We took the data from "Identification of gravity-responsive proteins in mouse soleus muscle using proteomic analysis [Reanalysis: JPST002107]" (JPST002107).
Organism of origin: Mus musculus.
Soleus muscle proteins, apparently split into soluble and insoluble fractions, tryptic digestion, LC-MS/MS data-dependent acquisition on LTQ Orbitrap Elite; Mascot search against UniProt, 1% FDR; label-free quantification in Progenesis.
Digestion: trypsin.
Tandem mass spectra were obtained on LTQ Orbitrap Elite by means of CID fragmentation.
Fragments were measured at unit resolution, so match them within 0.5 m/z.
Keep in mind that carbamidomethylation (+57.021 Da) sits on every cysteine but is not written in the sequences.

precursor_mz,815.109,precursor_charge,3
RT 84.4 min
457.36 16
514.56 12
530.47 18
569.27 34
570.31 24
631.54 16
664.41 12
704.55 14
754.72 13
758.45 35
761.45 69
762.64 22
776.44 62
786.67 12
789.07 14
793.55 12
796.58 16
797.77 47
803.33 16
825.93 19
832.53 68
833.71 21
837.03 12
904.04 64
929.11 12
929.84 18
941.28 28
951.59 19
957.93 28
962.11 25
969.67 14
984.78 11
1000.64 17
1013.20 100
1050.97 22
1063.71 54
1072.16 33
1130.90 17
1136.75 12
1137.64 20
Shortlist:
#1 VAFTGSTEVGHLIQ(+0.98)VAAGSSNLKR, 0.45
#2 VAFTGSTEVGHLIQVAAGSSN(+0.98)LKR, 0.20
Precursor neutral mass: 2442.305 Da
Matched peaks, taking the likeliest candidate:
530.47 → y4
664.41 → b7
704.55 → y6
758.45 → y22(3+)
761.45 → y7
762.64 → y7+i
776.44 → y15(2+)
793.55 → b8
825.93 → y16(2+)
832.53 → y8
833.71 → y8+i
941.28 → y18(2+)
957.93 → b20(2+)
984.78 → y19(2+)
1013.20 → y20(2+)
1063.71 → y21(2+)